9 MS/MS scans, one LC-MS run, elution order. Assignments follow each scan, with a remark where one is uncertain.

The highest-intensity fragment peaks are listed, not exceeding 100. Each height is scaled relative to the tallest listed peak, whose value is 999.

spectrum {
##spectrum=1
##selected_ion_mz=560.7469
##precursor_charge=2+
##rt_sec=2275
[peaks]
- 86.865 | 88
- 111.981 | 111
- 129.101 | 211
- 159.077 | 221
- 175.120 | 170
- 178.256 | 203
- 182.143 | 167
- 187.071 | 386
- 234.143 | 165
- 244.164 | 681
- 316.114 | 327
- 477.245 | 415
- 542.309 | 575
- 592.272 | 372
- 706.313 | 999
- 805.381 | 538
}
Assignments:
- 159.077: a2
- 175.120: y1
- 187.071: b2
- 316.114: b3
- 477.245: y5
- 592.272: y6
- 706.313: y7
- 805.381: y8
Sequence: DAEVNN[Deamidated]GSSAR
Match probability: 99%
Precursor error: +0.0 ppm
Order not shown by the fragments: D1-A2, G7-A10

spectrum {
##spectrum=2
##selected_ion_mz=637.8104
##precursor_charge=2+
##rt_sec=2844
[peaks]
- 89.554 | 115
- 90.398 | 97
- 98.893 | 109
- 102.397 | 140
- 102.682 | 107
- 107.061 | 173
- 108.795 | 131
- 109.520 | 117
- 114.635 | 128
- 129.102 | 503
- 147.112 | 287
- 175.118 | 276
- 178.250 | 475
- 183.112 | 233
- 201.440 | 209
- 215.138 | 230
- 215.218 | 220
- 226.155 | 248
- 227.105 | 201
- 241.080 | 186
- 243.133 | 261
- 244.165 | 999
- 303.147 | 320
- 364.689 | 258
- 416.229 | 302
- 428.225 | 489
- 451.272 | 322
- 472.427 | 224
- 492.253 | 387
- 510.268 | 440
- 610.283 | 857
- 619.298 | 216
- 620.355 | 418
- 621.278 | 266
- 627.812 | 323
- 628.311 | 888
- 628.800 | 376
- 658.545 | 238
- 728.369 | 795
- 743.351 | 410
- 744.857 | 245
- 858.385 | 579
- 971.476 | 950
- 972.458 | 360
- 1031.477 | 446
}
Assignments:
- 129.102: y1-H2O
- 147.112: y1
- 226.155: y2-H2O
- 244.165: y2
- 303.147: b2
- 416.229: b3
- 628.311: parent-H2O++
- 628.800: parent-NH3++
- 743.351: y7
- 858.385: y8
- 971.476: y9
Sequence: C[+71.0371]KLDDASPEPK isolated at M+1
Match probability: 75%
Could also be: anything else 25%

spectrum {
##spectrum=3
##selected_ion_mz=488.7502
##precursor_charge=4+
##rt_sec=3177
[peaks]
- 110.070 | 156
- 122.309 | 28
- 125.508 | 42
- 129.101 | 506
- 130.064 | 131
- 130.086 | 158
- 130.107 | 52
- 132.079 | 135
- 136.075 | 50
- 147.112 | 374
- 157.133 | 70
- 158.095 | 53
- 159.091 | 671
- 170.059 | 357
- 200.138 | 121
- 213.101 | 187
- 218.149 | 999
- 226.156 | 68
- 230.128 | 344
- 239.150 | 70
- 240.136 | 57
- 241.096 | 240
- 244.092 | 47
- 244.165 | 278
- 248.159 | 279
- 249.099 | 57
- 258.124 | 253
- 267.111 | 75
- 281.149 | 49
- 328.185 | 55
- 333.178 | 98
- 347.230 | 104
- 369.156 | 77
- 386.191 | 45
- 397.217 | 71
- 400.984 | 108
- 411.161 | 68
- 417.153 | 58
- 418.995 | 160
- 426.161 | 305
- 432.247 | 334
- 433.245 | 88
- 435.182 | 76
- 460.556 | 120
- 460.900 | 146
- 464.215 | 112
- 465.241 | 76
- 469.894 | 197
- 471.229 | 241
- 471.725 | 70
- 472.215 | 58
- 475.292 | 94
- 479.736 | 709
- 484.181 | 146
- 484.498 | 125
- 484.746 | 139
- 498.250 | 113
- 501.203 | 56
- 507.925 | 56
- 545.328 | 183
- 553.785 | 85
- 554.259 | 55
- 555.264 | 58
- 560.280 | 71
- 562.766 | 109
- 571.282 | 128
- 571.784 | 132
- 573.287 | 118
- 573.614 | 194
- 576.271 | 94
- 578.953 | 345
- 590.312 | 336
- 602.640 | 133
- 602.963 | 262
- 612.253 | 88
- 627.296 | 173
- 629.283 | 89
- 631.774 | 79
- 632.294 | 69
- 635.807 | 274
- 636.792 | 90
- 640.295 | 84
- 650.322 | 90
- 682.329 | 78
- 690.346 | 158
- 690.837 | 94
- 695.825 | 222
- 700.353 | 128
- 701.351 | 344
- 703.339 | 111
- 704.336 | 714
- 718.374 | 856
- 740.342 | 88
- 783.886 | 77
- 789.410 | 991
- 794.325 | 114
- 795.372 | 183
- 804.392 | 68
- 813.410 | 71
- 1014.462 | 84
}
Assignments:
- 110.070: immonium H
- 129.101: y1-H2O
- 130.086: y1-NH3
- 147.112: y1
- 200.138: y2-H2O
- 218.149: y2
- 239.150: b2-H2O
- 240.136: b2-NH3
- 328.185: int(IVD)
- 333.178: y3
- 397.217: y7-H2O++
- 432.247: y4
- 469.894: b11+++
- 484.498: parent-NH3++++
- 484.746: parent-NH3++++ isotope
- 545.328: y5
- 562.766: b9-NH3++
- 571.282: b9++
- 571.784: b9++ isotope
- 578.953: b14+++
- 602.640: b15+++
- 612.253: b5-NH3
- 627.296: b10-NH3++
- 629.283: b5
- 635.807: b10++
- 695.825: b11-NH3++
- 704.336: b11++
- 783.886: y13++
Sequence: KQEQDQIRN[Deamidated]EHIVDAK
Match probability: 85%
Could also be: KQEQDQ[Deamidated]IRNEHIVDAK 10%
The fragments leave the site open.
Precursor error: -2.2 ppm
Order not shown by the fragments: K1-E3, Q4-D5, Q6-N9

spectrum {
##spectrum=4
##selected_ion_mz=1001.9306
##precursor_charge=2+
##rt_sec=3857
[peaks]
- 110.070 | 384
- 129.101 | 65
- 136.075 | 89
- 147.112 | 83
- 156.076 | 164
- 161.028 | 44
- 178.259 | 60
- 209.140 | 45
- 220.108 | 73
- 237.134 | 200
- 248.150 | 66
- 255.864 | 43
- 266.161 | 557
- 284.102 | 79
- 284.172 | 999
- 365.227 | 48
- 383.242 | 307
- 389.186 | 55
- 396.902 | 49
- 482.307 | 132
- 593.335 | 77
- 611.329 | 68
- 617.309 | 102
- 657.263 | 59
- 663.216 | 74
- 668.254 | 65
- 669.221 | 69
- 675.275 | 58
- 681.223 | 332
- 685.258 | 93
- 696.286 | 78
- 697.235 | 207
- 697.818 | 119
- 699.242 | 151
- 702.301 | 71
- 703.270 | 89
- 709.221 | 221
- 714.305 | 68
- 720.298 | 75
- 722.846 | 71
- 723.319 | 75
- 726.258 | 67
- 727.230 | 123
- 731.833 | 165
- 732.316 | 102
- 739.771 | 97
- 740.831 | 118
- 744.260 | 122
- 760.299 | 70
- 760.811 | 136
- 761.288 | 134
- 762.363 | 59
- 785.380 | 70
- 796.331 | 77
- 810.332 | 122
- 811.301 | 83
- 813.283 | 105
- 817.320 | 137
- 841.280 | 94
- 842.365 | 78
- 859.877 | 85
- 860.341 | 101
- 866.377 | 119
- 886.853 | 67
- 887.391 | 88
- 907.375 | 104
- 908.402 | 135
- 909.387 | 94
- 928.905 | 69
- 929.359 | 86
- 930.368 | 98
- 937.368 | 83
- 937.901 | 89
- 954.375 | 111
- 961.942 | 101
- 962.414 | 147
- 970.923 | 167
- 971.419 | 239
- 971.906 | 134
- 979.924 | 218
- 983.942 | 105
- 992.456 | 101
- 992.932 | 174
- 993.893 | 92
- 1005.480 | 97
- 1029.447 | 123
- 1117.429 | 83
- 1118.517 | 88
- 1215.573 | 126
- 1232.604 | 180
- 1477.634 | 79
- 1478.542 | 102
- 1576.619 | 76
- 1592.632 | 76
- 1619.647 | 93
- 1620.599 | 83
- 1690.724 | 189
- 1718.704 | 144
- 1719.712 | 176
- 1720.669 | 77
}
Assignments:
- 110.070: immonium H
- 136.075: immonium Y
- 147.112: y1
- 266.161: y2-H2O
- 284.172: y2
- 383.242: y3
- 482.307: y4
- 593.335: y5-H2O
- 709.221: b6-H2O
- 727.230: b6
- 761.288: b12++
- 841.280: b7
- 860.341: b14++
- 992.932: parent-H2O++
- 1117.429: b9
- 1592.632: a13
- 1620.599: b13
- 1719.712: b14
Sequence: ADYESHNLYTC[Propionamide]EVVHK + an aluminium ion in place of three protons (+23.958 Da) (site open)
Match probability: 40%
Could also be: anything else 60%

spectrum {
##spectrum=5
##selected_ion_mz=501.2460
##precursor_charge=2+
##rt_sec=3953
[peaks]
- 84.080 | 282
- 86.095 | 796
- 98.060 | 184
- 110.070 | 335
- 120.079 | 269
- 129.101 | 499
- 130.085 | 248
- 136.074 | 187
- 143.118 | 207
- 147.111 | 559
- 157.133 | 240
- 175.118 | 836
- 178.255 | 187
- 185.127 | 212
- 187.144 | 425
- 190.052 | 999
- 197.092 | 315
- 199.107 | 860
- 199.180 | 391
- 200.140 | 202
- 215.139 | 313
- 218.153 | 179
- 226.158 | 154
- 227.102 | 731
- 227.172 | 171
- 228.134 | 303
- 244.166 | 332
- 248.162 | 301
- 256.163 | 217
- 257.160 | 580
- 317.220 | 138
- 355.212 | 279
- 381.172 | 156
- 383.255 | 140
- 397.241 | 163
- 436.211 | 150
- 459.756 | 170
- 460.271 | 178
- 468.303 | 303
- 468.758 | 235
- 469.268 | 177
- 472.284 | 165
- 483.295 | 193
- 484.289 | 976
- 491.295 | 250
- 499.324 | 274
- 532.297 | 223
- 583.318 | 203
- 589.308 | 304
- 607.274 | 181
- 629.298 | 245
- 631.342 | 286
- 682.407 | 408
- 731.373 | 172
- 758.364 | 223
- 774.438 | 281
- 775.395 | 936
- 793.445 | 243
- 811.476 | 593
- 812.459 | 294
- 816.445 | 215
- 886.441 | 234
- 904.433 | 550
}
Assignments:
- 84.080: immonium K-NH3
- 110.070: immonium H
- 120.079: immonium F
- 129.101: y1-H2O
- 130.085: y1-NH3
- 147.111: y1
- 199.107: a2
- 227.102: b2
- 248.162: y2
- 532.297: y4
- 589.308: y5
- 607.274: b5
- 758.364: y6-NH3
- 775.395: y6
- 904.433: y7
Sequence: PEWGHFTK
Match probability: 99%
Precursor error: +0.8 ppm
Order not shown by the fragments: none

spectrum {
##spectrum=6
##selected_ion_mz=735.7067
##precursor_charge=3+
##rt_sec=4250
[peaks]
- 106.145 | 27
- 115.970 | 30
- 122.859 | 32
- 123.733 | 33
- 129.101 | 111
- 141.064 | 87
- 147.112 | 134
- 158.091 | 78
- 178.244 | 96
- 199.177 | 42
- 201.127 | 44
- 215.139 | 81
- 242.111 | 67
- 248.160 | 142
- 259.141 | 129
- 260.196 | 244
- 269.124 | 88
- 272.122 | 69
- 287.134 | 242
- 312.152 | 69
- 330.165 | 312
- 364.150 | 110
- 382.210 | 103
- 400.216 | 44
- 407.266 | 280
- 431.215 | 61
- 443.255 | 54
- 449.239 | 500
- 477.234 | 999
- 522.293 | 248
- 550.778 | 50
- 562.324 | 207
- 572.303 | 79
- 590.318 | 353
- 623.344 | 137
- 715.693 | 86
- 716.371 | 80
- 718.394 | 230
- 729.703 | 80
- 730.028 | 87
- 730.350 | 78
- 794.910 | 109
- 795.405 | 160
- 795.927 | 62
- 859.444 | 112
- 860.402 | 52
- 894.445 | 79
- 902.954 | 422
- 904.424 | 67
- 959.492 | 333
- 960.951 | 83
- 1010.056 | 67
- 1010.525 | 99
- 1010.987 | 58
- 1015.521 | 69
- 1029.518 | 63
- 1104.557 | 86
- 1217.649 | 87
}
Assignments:
- 141.064: b2-H2O
- 147.112: y1
- 201.127: y2-NH3
- 259.141: a3
- 269.124: b3-H2O
- 272.122: int(GDV)
- 287.134: b3
- 382.210: b4-H2O
- 400.216: b4
- 729.703: parent-NH3+++
- 795.405: b15++
- 894.445: y16-NH3++
- 902.954: y16++
- 959.492: y17++
- 1029.518: b19++
Sequence: TGQLGDVM[Oxidation]KESSRLAYSFAK isolated at M+1
Match probability: 60%
Could also be: anything else 40%

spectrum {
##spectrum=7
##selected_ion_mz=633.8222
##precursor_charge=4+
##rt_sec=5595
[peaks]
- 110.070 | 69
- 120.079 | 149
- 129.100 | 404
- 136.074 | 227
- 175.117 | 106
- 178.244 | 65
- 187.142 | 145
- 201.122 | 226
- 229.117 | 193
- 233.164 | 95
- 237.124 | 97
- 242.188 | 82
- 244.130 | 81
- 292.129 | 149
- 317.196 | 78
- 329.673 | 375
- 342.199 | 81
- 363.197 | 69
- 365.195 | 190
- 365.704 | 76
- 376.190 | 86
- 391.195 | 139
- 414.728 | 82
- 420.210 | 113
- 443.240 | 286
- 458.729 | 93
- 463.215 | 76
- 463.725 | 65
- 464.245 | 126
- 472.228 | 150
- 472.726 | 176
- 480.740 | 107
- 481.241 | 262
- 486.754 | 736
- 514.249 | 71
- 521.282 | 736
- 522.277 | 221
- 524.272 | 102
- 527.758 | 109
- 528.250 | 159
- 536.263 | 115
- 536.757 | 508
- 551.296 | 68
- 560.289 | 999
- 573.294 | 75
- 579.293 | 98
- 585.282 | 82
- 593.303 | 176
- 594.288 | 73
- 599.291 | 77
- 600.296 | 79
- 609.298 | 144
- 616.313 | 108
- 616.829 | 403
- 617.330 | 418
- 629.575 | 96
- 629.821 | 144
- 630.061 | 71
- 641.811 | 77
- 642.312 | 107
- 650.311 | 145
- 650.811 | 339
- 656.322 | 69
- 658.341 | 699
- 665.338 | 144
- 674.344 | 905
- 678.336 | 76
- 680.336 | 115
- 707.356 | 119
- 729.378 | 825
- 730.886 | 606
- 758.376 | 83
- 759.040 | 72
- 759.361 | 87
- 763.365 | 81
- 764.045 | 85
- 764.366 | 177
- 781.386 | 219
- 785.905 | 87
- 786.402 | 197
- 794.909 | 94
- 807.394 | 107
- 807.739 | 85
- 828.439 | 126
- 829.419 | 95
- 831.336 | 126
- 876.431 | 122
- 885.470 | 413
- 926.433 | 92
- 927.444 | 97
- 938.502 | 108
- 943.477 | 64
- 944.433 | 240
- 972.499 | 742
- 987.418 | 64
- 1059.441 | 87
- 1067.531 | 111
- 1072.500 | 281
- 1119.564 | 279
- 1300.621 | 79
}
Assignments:
- 110.070: immonium H
- 120.079: immonium F
- 136.074: immonium Y
- 175.117: y1
- 201.122: int(LD-CO)
- 229.117: int(LD)
- 242.188: b2
- 244.130: int(KD)
- 292.129: int(YQ)
- 317.196: y3
- 329.673: y6++
- 342.199: int(LDL)
- 365.195: y7++
- 391.195: b7++
- 414.728: y8++
- 443.240: y9++
- 463.215: int(DLFS)
- 463.725: b8-H2O++
- 472.726: b8++
- 486.754: y10++
- 521.282: y5
- 527.758: b9-H2O++
- 528.250: b9-NH3++
- 536.757: b9++
- 560.289: y11++
- 593.303: b10++
- 609.298: b5
- 616.829: y12++
- 617.330: y12++ isotope
- 641.811: b11-H2O++
- 642.312: b11-H2O++ isotope
- 650.811: b11++
- 658.341: y6
- 665.338: y13-H2O++
- 674.344: y13++
- 680.336: b6
- 707.356: b12++
- 729.378: y7
- 730.886: y14++
- 763.365: b7-H2O
- 764.366: y21+++
- 781.386: b7
- 785.905: y15-H2O++
- 786.402: y15-NH3++
- 794.909: y15++
- 828.439: y8
- 876.431: y16++
- 885.470: y9
- 926.433: b8-H2O
- 927.444: b8-H2O isotope
- 944.433: b8
- 972.499: y10
- 1072.500: b9
- 1119.564: y11
- 1300.621: b11
Sequence: LKDN[Deamidated]HATYQLDLFSGVAHGFAAR
Match probability: 95%
Precursor error: +1.6 ppm
Order not shown by the fragments: L1-K2, D3-H5, G19-F20

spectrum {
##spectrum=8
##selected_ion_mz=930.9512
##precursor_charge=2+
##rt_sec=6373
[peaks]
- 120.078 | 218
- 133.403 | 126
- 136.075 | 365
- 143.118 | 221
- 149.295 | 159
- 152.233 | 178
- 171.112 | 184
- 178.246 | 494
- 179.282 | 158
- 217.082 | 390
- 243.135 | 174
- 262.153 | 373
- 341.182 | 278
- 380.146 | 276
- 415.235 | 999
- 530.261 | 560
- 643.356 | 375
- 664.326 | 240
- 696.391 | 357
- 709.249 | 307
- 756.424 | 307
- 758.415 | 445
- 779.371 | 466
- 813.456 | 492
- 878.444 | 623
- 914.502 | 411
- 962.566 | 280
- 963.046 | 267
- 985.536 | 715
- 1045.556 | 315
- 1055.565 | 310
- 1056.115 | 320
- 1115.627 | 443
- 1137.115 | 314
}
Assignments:
- 262.153: y2
- 415.235: b5
- 530.261: b6
Sequence: TGGKADIM[Oxidation]ELLNHSDSR isolated at M+1
Match probability: 45%
Could also be: anything else 55%

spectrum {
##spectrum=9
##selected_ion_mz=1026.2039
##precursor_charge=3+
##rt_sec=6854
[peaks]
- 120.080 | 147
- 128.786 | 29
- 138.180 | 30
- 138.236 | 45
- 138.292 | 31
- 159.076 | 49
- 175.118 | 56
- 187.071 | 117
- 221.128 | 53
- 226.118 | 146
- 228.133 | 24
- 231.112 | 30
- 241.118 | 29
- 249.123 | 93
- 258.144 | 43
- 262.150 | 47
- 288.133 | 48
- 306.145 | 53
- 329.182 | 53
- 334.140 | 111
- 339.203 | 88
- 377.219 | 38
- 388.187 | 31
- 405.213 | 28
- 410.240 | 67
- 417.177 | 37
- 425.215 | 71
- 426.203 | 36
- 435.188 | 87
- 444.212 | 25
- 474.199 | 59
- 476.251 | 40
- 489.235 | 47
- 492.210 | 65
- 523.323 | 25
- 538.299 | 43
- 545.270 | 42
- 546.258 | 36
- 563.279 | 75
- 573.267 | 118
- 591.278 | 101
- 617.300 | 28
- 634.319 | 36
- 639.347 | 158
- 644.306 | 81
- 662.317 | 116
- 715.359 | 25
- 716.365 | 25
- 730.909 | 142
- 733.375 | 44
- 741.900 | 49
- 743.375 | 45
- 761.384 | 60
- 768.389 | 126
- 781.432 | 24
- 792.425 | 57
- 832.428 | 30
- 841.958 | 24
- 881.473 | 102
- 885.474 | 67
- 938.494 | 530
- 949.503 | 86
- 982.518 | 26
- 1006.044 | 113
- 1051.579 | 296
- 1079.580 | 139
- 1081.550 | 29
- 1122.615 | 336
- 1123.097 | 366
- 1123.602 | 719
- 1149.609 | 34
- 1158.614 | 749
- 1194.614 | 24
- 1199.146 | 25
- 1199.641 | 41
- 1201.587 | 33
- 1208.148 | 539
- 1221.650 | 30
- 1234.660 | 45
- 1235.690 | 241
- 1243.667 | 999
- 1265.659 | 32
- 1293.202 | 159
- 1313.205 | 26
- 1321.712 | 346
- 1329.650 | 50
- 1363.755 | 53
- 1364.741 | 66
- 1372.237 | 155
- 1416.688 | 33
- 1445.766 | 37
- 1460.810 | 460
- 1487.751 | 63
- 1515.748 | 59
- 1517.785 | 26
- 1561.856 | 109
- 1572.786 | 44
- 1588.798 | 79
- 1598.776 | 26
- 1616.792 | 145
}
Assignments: none made
Sequence: unassigned

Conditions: The sample: organism: Saccharomyces cerevisiae. Enzyme used for proteolysis: trypsin. The fragmentation method was HCD.